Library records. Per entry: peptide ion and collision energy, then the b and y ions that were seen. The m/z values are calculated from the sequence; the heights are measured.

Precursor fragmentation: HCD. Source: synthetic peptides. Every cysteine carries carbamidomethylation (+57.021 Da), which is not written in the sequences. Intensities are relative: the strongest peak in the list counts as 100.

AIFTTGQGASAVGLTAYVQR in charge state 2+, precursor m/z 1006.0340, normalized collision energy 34
175.119|24 y1
185.128|28 b2
303.178|15 y2
332.197|21 b3
402.246|16 y3
433.245|18 b4
565.309|16 y4
591.314|3 b6
636.346|16 y5
719.372|2 b7
737.394|31 y6
776.394|4 b8
847.431|2 b9
850.478|11 y7
907.500|100 y8
934.463|2 b10
1006.568|51 y9
1077.605|38 y10
1164.637|77 y11
1235.674|28 y12
1274.674|6 b14
1292.696|96 y13
1420.754|24 y14
1477.776|52 y15
1578.823|27 y16
1679.871|11 y17

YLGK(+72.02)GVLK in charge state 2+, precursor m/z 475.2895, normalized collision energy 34
147.113|10 y1
260.197|16 y2
277.155|7 b2
334.176|1 b3
359.265|5 y3
393.758|3 y7²⁺
416.287|18 y4
616.403|6 y5
673.424|100 y6
786.508|30 y7

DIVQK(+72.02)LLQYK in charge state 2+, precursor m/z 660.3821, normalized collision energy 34
147.113|23 y1
229.118|100 b2
310.176|54 y2
328.187|16 b3
432.763|3 y6²⁺
438.235|35 y3
456.245|8 b4
496.792|5 y7²⁺
546.327|3 y8²⁺
551.319|55 y4
656.361|15 b5
664.403|57 y5
769.445|7 b6
864.519|82 y6
882.529|2 b7
992.578|50 y7
1091.646|46 y8

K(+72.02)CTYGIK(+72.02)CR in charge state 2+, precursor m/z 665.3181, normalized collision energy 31
175.119|100 y1
341.647|4 b5²⁺
361.154|3 b2
434.721|3 y6²⁺
462.202|13 b3
485.245|4 y7²⁺
535.266|11 y3
682.286|6 b5
795.371|6 b6
969.482|12 y7
995.487|7 b7

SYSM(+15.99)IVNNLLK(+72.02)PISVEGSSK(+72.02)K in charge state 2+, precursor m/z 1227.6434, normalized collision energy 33
251.103|4 b2
338.135|4 b3
347.229|6 y2
434.261|6 y3
485.170|10 b4
521.293|3 y4
578.314|17 y5
598.254|5 b5
697.323|3 b6
707.357|20 y6
806.425|6 y7
893.457|25 y8
1006.542|3 y9
1038.492|6 b9
1103.594|100 y10
1303.710|31 y11
1416.794|13 y12
1529.879|6 y13
1643.921|6 y14
1757.964|6 y15